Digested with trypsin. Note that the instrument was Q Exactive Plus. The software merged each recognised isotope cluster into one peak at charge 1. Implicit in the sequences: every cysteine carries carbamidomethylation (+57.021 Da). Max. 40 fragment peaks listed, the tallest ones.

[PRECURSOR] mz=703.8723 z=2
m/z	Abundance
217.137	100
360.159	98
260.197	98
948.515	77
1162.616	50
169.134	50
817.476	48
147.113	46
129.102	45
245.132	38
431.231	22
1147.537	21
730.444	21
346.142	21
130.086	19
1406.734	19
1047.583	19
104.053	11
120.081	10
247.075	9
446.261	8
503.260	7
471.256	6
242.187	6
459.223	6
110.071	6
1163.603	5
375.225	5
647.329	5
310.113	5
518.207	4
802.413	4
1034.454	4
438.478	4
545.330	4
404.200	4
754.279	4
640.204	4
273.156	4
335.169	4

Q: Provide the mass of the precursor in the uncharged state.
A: 1405.730 Da [(m/z − 1.00728) × 2].

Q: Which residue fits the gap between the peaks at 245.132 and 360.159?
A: The interval measures 115.027 and matches aspartate (D), residue mass 115.027.

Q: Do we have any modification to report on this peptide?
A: No, none.

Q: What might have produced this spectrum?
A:
1. IMDVMSGKVADLK: 0.99

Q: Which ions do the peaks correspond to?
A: 104.053 M immonium, 129.102 y1-H2O, 130.086 y1-NH3, 147.113 y1, 217.137 a2, 242.187 y2-H2O, 245.132 b2, 247.075 MD internal, 260.197 y2, 273.156 SGK internal, 346.142 MDV internal, 360.159 b3, 375.225 y3, 431.231 a4, 446.261 y4, 459.223 b4, 545.330 y5, 647.329 y12 2+, 730.444 y7, 817.476 y8, 948.515 y9, 1047.583 y10, 1147.537 b11, 1162.616 y11, 1406.734 parent

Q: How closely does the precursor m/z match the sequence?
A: Error in ppm: -0.6 (calculated m/z 703.8727).

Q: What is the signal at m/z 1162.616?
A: The signal at m/z 1162.616 is annotated y11: the last 11 residues (DVMSGKVADLK), charge 1+.

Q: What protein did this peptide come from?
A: Fructose-1,6-bisphosphate aldolase/phosphatase (fbp, A0A060HR72), residues 168 to 180.